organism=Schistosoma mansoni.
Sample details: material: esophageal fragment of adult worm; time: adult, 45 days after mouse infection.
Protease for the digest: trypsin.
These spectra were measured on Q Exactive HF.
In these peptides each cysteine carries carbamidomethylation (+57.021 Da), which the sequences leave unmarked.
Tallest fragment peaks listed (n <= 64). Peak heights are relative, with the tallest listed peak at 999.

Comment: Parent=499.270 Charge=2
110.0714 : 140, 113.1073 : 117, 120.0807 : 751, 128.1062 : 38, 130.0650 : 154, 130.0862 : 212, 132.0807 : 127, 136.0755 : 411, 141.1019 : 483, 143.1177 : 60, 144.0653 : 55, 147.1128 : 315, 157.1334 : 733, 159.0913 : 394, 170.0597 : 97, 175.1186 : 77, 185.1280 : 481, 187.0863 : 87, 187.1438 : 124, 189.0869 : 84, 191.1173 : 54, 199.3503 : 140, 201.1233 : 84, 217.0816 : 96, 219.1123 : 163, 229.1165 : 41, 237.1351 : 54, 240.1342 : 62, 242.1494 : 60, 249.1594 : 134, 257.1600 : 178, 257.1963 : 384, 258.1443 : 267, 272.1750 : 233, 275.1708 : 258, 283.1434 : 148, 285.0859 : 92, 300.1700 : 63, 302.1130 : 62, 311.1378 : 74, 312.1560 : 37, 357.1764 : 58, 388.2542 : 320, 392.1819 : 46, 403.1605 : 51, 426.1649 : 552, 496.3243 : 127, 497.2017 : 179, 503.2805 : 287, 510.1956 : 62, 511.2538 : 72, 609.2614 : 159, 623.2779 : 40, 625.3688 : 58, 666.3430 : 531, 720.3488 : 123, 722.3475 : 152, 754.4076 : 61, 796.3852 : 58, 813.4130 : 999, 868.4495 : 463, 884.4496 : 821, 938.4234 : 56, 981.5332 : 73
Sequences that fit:
1. IAFYDIQK	confident
Modifications: none | Elemental formula: C48H72N10O13 | Calculated monoisotopic mass: 996.5280 Da | Matched intensity: 62% | Bonds covered: 7 of 7 | Protein match: Titin (A0A5K4F423) | Precursor neutral mass: 996.525 Da | Stretches of unproven order: none
Fragment matches: imm. F (120.0807); y_1-NH3 (130.0862); imm. Y (136.0755); y_1 (147.1128); a_2 (157.1334); b_2 (185.1280); int. AF-CO (191.1173); int. DI-CO (201.1233); int. AF (219.1123); int. DI (229.1165); int. IQ (242.1494); y_2-H2O (257.1600); y_2-NH3 (258.1443); y_2 (275.1708); int. FY-CO (283.1434); int. FY (311.1378); int. DIQ (357.1764); y_3 (388.2542); int. YDI (392.1819); int. FYD (426.1649); int. AFYD (497.2017); y_4 (503.2805); y_5 (666.3430); y_6-NH3 (796.3852); y_6 (813.4130); y_7 (884.4496)
Looks chimeric with: IWDTINEEHVLK (3+, m/z 499.60): b_2 (300.1700); y_4 (496.3243); y_5 (625.3688); y_6 (754.4076); y_7 (868.4495); y_8 (981.5332)